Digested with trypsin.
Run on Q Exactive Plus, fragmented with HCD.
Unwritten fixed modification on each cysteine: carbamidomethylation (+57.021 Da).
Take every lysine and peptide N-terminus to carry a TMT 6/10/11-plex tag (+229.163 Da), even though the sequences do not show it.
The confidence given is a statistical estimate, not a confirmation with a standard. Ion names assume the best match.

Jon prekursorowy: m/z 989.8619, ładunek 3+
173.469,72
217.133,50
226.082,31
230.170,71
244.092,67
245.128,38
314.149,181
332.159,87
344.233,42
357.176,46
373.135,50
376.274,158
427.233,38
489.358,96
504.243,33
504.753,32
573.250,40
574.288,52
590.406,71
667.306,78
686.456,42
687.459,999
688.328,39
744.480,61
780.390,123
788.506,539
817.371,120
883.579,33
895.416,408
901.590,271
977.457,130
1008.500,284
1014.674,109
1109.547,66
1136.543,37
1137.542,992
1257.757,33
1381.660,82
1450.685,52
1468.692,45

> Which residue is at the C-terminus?
The residue is lysine (K).

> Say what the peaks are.
376.27: y1 +K, 489.36: y2 +L, 590.41: y3 +T, 687.46: y4 +P, 344.23: y4++, 788.51: y5 +T, 901.59: y6 +L, 1014.67: y7 +L, 1257.76: y9 +NE, 504.24: b2 +NC, 667.31: b3 +Y, 780.39: b4 +L, 895.42: b5 +D, 1008.50: b6 +I, 1137.54: b7 +E, 1381.66: b9 +PF, 1468.69: b10 +S, 883.58: y6-H2O, 1450.69: b10-H2O, 1109.55: a7, 217.13: internal PF-CO, 226.08: internal EN-H2O, 244.09: internal EN, 245.13: internal PF, 314.15: internal PFS-H2O, 332.16: internal PFS, 357.18: internal IEN, 373.14: internal ENE, 574.29: internal PFSIE, 688.33: internal PFSIEN, 230.17: whole tag

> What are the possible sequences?
NCYLDIEPFSIENELLTPTLK (99%)

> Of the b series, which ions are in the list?
b2, b3, b4, b5, b6, b7, b9 and b10.

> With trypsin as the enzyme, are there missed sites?
The peptide contains none.